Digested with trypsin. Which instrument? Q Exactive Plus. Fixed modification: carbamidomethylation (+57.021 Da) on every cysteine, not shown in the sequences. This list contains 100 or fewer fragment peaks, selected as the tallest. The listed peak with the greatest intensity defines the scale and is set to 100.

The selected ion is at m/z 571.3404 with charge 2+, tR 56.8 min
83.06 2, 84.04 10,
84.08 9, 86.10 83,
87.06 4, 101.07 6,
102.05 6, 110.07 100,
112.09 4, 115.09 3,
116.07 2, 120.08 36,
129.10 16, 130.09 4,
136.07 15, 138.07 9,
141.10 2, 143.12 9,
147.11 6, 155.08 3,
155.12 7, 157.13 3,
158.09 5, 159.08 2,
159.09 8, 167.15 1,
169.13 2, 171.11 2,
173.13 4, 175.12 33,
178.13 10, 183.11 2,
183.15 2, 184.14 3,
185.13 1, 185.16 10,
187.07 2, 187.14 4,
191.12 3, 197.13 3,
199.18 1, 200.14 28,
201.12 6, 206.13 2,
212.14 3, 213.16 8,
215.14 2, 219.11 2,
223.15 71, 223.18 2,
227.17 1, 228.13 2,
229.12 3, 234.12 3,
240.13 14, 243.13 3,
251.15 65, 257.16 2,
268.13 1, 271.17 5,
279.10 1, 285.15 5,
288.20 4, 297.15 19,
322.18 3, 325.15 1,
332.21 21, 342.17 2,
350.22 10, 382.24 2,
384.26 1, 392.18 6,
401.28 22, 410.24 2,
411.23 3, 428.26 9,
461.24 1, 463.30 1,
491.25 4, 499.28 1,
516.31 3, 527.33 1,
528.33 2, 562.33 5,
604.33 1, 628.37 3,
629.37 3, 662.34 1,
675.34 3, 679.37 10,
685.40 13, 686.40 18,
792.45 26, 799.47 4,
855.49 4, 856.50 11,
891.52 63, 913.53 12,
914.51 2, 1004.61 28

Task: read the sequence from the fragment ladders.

From precursor m/z 571.3404 and charge 2+, the neutral mass comes to 1140.666 Da.

y fragments, read from the C-terminus, starting with one water and one proton (19.018):
y1 175.12: +156.10 = R
y2 288.20: +113.08 = L/I
y3 401.28: +113.08 = L/I
y4 516.31: +115.03 = D
y5 679.37: +163.06 = Y
y6 792.45: +113.08 = L/I
y7 891.52: +99.07 = V
y8 1004.61: +113.09 = L/I
Interval from the last y ion to the full peptide (MH+): 137.06 = H

b ladder as read from the N-terminus, with a proton (1.007) as the base:
b2 251.15: +250.14 = a gap that may be H + L/I (this step gives no order)
b3 350.22: +99.07 = V
b4 463.30: +113.08 = L/I

Answer: the peptide is HLVIYDLLR, with calculated mass 1140.666 Da. The mass differences alone cannot distinguish L from I.

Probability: 0.99
Matched peaks:
86.10  immonium L/I
110.07  immonium H
112.09  immonium R-NH3
136.07  immonium Y
158.09  y1-NH3
175.12  y1
185.16  int(LV-CO)
199.18  int(LL-CO)
201.12  int(DL-CO)
213.16  int(LV)
223.15  a2
227.17  int(LL)
229.12  int(DL)
251.15  b2
271.17  y2-NH3
279.10  int(YD)
288.20  y2
332.21  b3-H2O
350.22  b3
384.26  y3-NH3
392.18  int(IYD)
401.28  y3
463.30  b4
491.25  int(VIYD)
499.28  y4-NH3
516.31  y4
562.33  prec-H2O^2+
662.34  y5-NH3
679.37  y5
792.45  y6
891.52  y7
1004.61  y8